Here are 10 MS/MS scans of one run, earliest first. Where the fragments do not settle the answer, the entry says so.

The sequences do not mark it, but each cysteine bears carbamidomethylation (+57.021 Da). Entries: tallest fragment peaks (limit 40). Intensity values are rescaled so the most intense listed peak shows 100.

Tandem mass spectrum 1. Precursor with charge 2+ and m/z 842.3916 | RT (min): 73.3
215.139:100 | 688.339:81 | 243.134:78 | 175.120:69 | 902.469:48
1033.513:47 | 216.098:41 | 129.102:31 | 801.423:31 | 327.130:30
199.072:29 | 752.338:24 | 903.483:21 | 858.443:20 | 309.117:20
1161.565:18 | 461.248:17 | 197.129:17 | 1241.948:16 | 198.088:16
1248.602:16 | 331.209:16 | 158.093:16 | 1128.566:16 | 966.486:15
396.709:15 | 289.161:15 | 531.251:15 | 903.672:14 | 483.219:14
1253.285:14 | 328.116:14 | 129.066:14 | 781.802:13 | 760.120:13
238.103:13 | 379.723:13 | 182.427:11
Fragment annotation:
  175.120 y1
  289.161 y2
  461.248 y4
  752.338 y7
  243.134 b2
  158.093 y1-NH3
  688.339 y7-CH4SO
  801.423 y8-CH4SO
  902.469 y9-CH4SO
  1033.513 y10-CH4SO
  1161.565 y11-CH4SO
  1248.602 y12-CH4SO
  215.139 a2
Interpretation: LEESQMTLGSM[Oxidation]ATNR (0.90)
Elemental formula: C66H114N20O27S2
Calculated mass: 1682.7604 Da
Cleavages seen: 5 of 14
Taxon: Chlamydomonas reinhardtii
Precursor neutral mass: 1682.769 Da

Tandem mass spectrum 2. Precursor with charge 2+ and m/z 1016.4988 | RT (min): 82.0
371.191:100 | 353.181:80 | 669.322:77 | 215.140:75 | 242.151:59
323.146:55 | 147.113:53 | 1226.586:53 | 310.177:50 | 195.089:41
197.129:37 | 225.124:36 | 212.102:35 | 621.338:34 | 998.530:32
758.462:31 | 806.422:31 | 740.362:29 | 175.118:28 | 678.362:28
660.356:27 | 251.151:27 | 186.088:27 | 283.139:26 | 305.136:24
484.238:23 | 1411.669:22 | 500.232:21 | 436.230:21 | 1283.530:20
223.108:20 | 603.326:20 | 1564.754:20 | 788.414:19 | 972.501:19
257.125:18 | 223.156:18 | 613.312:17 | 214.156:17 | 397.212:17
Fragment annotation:
  147.113 y1
  310.177 y2
  397.212 y3
  484.238 y4
  669.322 y6
  740.362 y7
  1226.586 y12
  1411.669 y14
  371.191 b3
  621.338 b5
  678.362 b6
  806.422 b7
  225.124 b2-H2O
  353.181 b3-H2O
  603.326 b5-H2O
  660.356 b6-H2O
  788.414 b7-H2O
  215.140 a2
  186.088 internal-GQ
  195.089 internal-HG
  214.156 internal-IQ-CO
  223.156 internal-LH-CO
  242.151 internal-IQ
  251.151 internal-LH
  257.125 internal-AGQ
  283.139 internal-GQP
  323.146 internal-HGQ
  436.230 internal-QLHG
Interpretation: EIQLHGQPNAGFAGQSSYK (0.99)
Elemental formula: C89H134N26O29
Calculated mass: 2030.9810 Da
Cleavages seen: 10 of 18
Taxon: Chlamydomonas reinhardtii
Precursor neutral mass: 2030.983 Da

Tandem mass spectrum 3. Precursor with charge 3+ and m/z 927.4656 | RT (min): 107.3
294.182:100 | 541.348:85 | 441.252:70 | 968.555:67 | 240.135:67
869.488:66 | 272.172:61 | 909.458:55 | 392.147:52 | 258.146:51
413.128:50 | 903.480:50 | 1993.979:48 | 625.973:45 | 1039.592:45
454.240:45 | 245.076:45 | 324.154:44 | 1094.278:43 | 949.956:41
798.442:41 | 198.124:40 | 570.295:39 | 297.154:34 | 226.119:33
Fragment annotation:
  541.348 y5
  798.442 y7
  869.488 y8
  968.555 y9
  1039.592 y10
  903.480 y18²⁺
  258.146 b3
  240.135 b3-H2O
Interpretation: LGSVGSNDGSTLGLDSGSHAVAQEPGLVR (0.90)
Elemental formula: C115H190N36O44
Calculated mass: 2779.3737 Da
Cleavages seen: 7 of 28
Taxon: Chlamydomonas reinhardtii
Precursor neutral mass: 2779.375 Da

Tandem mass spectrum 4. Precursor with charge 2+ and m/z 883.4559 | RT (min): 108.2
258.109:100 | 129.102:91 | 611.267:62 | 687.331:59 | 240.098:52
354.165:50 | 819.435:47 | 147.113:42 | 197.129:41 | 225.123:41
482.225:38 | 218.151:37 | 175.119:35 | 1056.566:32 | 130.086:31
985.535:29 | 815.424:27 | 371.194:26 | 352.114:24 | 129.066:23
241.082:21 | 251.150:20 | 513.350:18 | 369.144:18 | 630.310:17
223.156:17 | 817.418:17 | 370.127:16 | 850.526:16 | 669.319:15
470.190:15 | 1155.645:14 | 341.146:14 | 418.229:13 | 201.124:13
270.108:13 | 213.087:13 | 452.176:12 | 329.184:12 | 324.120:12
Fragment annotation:
  147.113 y1
  218.151 y2
  418.229 y4
  630.310 y6
  687.331 y7
  815.424 y8
  985.535 y10
  1056.566 y11
  1155.645 y12
  225.123 b2
  354.165 b3
  482.225 b4
  611.267 b5
  129.102 y1-H2O
  130.086 y1-NH3
  201.124 y2-NH3
  329.184 y3-H2O
  669.319 y7-H2O
  197.129 a2
  129.066 internal-AG
  213.087 internal-PD
  240.098 internal-EQ-H2O
  258.109 internal-EQ
  270.108 internal-GPD
  341.146 internal-GPDA
  371.194 internal-LEQ
Interpretation: [Gln->pyro-Glu]-QLEQEVAGLKGPDAEAK (0.99)
Elemental formula: C76H124N20O28
Calculated mass: 1764.8894 Da
Cleavages seen: 12 of 16
Precursor neutral mass: 1764.897 Da

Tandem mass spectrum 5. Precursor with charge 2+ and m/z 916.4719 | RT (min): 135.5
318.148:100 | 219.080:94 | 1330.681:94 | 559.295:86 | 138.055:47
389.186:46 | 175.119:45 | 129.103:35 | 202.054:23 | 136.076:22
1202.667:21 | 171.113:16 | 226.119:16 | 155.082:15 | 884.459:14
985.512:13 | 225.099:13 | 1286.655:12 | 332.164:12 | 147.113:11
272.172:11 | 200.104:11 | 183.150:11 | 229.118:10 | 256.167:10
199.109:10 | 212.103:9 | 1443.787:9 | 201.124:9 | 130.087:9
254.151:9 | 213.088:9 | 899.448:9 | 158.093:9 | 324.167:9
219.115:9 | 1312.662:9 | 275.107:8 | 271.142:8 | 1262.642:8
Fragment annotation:
  175.119 y1
  559.295 y7
  884.459 y10
  985.512 y11
  219.080 b2
  318.148 b3
  389.186 b4
  1330.681 b13
  158.093 y1-NH3
  155.082 b2-CH4SO
  254.151 b3-CH4SO
  1312.662 b13-H2O
  171.113 internal-VA
  199.109 internal-PT
  200.104 internal-GAA
  201.124 internal-ID-CO
  229.118 internal-ID
Interpretation: AM[Oxidation]VAIPTFTPIDGAAGGAR (0.90)
Elemental formula: C80H130N22O25S
Calculated mass: 1830.9298 Da
Cleavages seen: 8 of 18
Taxon: Chlamydomonas reinhardtii
Precursor neutral mass: 1830.929 Da

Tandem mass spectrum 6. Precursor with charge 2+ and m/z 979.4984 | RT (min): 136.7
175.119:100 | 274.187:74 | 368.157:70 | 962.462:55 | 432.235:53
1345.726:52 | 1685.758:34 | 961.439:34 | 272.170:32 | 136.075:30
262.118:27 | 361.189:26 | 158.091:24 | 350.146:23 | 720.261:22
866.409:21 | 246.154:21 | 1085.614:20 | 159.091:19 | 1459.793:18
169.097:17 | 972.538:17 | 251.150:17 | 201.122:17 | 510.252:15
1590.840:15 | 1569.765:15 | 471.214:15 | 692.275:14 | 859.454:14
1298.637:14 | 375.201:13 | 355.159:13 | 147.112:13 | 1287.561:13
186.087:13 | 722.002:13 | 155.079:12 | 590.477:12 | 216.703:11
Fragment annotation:
  175.119 y1
  246.154 y2
  375.201 y3
  859.454 y8
  972.538 y9
  1085.614 y10
  1345.726 y12
  1459.793 y13
  1590.840 y14
  368.157 b3
  158.091 y1-NH3
  350.146 b3-H2O
  692.275 b6-H2O
  201.122 internal-IS
  136.075 imm. Y
Interpretation: TEHMNPYLISAVVQEAR (0.99)
Elemental formula: C85H136N24O27S
Calculated mass: 1956.9727 Da
Cleavages seen: 9 of 16
Taxon: Chlamydomonas reinhardtii
Precursor neutral mass: 1956.982 Da

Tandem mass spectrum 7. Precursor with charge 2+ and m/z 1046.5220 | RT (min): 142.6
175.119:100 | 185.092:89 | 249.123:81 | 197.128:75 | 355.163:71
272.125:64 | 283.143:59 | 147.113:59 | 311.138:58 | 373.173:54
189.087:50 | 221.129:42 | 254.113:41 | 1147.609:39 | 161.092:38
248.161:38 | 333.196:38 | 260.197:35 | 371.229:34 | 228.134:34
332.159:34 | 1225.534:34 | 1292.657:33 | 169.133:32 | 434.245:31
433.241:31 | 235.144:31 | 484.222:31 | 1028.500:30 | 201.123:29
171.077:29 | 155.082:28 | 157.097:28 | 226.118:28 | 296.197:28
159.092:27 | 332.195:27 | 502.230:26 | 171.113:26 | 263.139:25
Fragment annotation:
  147.113 y1
  260.197 y2
  1292.657 y11
  189.087 b2
  371.229 y3-H2O
  171.077 b2-H2O
  272.125 b3-H2O
  373.173 b4-H2O
  161.092 a2
Interpretation: STTTFYVLNNGYDNLELK (0.60)
Precursor neutral mass: 2091.029 Da

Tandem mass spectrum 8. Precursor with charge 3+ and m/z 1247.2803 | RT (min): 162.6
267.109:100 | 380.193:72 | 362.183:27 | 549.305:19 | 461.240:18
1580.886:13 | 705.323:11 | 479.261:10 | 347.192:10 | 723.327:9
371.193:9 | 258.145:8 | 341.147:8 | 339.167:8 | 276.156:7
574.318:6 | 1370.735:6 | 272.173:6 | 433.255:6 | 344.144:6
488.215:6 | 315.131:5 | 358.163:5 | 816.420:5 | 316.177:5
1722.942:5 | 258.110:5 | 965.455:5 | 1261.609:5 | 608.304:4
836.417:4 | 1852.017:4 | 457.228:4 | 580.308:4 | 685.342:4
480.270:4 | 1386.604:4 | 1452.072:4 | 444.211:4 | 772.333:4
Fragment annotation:
  276.156 y2
  347.192 y3
  461.240 y4
  574.318 y5
  816.420 y7
  1370.735 y12
  267.109 b2
  380.193 b3
  479.261 b4
  608.304 b5
  723.327 b6
  836.417 b7
  965.455 b8
  258.145 y2-H2O
  444.211 y4-NH3
  685.342 y6-NH3
  362.183 b3-H2O
  705.323 b6-H2O
  580.308 a5
  258.110 internal-EQ
  315.131 internal-NAE
  341.147 internal-PNE
  344.144 internal-VED
  358.163 internal-EDL
  371.193 internal-LEQ
  457.228 internal-LVED
  488.215 internal-PNEF
Interpretation: EHLVEDLETGSSPNEFHAYTIALEQLNQINAEK (0.90)
Elemental formula: C163H251N43O58
Calculated mass: 3738.8013 Da
Cleavages seen: 13 of 32
Taxon: Chlamydomonas reinhardtii
Precursor neutral mass: 3738.819 Da

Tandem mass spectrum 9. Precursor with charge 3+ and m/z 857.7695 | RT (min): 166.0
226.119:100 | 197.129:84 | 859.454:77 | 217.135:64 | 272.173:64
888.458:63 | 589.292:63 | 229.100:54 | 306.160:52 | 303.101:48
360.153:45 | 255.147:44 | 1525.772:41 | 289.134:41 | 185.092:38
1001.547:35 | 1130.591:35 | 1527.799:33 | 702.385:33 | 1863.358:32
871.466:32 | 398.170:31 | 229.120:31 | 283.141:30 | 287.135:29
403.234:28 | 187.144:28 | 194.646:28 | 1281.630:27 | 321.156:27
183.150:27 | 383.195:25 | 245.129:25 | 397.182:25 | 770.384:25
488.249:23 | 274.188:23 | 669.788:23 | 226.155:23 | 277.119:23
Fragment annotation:
  403.234 y3
  589.292 y5
  702.385 y6
  888.458 y7
  1001.547 y8
  1130.591 y9
  197.129 b2
  287.135 y2-NH3
  283.141 internal-PQG
  397.182 internal-PQGN
Interpretation: VPFDKPMMPQGNVEIWLGEVER (0.90)
Elemental formula: C116H179N29O33S2
Calculated mass: 2570.2662 Da
Cleavages seen: 7 of 21
Taxon: Chlamydomonas reinhardtii
Precursor neutral mass: 2570.287 Da

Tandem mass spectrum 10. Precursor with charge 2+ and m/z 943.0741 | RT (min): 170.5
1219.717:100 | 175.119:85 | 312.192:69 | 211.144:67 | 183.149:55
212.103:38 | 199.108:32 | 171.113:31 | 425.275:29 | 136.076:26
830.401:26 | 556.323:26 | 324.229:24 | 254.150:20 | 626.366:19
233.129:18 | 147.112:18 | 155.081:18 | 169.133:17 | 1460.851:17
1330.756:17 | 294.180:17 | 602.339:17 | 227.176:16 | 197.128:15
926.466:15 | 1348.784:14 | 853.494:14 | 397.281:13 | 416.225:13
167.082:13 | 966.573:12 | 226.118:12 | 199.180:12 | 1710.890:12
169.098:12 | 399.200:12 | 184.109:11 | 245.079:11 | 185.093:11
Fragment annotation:
  175.119 y1
  416.225 y4
  626.366 y6
  853.494 y9
  966.573 y10
  1219.717 y13
  1460.851 y15
  199.108 b2
  312.192 b3
  425.275 b4
  399.200 y4-NH3
  1330.756 y14-NH3
  294.180 b3-H2O
  171.113 a2
  397.281 a4
  155.081 internal-PG
  169.098 internal-AP
  183.149 internal-PL-CO
  199.180 internal-LL-CO
  211.144 internal-PL
  226.118 internal-QP
  227.176 internal-LL
  254.150 internal-PGV
  324.229 internal-PLL
Interpretation: TPLLLQPGVLGVAPLPGSR (0.99)
Elemental formula: C87H149N23O23
Calculated mass: 1884.1197 Da
Cleavages seen: 9 of 18
Taxon: Chlamydomonas reinhardtii
Precursor neutral mass: 1884.134 Da

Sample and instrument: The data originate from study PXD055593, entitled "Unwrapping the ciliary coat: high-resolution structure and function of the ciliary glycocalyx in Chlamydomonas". Sample: Chlamydomonas reinhardtii. The study characterises the ciliary glycocalyx of Chlamydomonas reinhardtii, whose main component is the mucin-like glycoprotein FMG1B, using cryo-EM, cryo-ET and proteomics, and compares wild type with fmg1b and fmg1a-fmg1b mutants. The runs deposited here are in-source CID LC-MS/MS analyses of isolated cilia from the wild-type strain, used to identify N-glycosites of FMG1B. The sample: strain: M32; genotype: wild type; material: isolated cilia. For digestion, trypsin was used. Mass spectrometer Q Exactive HF, fragmentation HCD.